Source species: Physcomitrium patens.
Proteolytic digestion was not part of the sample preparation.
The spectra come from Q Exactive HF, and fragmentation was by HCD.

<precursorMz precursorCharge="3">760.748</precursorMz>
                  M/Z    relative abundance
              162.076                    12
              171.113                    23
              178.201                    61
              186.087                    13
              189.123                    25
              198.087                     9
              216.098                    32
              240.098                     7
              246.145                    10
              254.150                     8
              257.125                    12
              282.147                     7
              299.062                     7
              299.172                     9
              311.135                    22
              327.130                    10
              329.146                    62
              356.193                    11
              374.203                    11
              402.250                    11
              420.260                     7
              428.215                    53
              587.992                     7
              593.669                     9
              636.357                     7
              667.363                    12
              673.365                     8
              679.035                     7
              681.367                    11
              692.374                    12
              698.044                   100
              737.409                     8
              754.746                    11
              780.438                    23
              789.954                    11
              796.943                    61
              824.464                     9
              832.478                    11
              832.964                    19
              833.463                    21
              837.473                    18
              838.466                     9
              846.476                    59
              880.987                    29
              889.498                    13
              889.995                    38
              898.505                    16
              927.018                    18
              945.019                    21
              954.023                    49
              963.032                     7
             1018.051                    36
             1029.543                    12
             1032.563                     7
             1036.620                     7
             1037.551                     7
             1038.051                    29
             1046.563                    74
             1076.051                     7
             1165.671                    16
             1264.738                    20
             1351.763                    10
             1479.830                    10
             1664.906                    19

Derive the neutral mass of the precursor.
With 1.00728 as the proton mass, (m/z − 1.00728) × 3 = 2279.222 Da.

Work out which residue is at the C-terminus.
G (glycine).

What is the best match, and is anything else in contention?
1. [Acetyl]-ASQVPRVKLGSQGLEVSQQGLG, 0.99

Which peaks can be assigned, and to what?
171.11 (y(2)-H2O), 186.09 (int(QG)), 189.12 (y(2)), 198.09 (int(SQ-H2O)), 216.10 (int(SQ)), 246.15 (y(3)), 257.13 (int(QQ)), 299.17 (int(QGL)), 311.14 (b(3)-H2O), 329.15 (b(3)), 356.19 (y(4)-H2O), 374.20 (y(4)), 428.22 (b(4)), 667.36 (b(13)-NH3++), 681.37 (b(6)), 754.75 (parent-H2O+++), 780.44 (b(7)), 796.94 (b(15)++), 837.47 (b(16)-H2O++), 846.48 (b(16)++), 880.99 (b(17)-H2O++), 890.00 (b(17)++), 927.02 (y(18)++), 945.02 (b(18)-H2O++), 954.02 (b(18)++), 1018.05 (b(19)++), 1037.55 (b(20)-H2O++), 1038.05 (b(20)-NH3++), 1046.56 (b(20)++), 1165.67 (b(11))